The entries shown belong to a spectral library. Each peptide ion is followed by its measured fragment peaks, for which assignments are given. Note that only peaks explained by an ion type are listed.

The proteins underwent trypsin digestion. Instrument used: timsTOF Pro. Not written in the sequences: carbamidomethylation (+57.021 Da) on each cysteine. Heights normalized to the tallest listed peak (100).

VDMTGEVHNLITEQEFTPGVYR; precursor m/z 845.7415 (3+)
338.180	10	y_2
359.158	5	int(TEQ)
488.197	8	int(TEQE)
494.270	8	y_4
591.323	100	y_5
655.313	8	y_11-NH3²⁺
692.372	72	y_6
821.427	7	y_7-H2O
839.438	96	y_7
922.421	11	b_16²⁺
968.483	40	y_8
1068.511	15	a_10
1078.523	26	y_9-H2O
1087.031	5	y_19-NH3²⁺
1096.514	55	b_10
1209.587	45	b_11
1225.592	15	y_10
1309.622	19	y_11-NH3
1326.634	8	y_11
1421.672	29	b_13-H2O
1439.688	23	b_13
1567.739	29	b_14
1696.785	35	b_15
1926.890	12	b_17-H2O
2072.019	7	y_18-NH3
2089.039	18	y_18
2190.074	40	y_19
2304.096	13	y_20-NH3
2321.121	32	y_20
2436.135	15	y_21
ID confidence: 0.99

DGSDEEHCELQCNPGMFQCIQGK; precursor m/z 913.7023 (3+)
504.158	3	b_5
605.304	15	y_5
733.362	12	y_6
775.834	2	y_13-NH3²⁺
784.335	3	y_13²⁺
856.298	5	b_15-NH3²⁺
864.811	8	b_15²⁺
880.431	20	y_7
1011.470	5	y_8
1059.323	6	b_9
1068.495	4	y_9
1165.546	100	y_10
1172.410	21	b_10
1279.588	9	y_11
1300.467	34	b_11
1439.616	13	y_12
1460.495	16	b_12
1556.521	10	b_13-H2O
1574.539	34	b_13
1671.598	4	b_14
1859.665	9	b_16
2006.727	8	b_17
2294.803	5	b_19
2390.875	3	b_20-NH3
2592.999	3	b_22
2739.084	26	parent
ID confidence: 0.99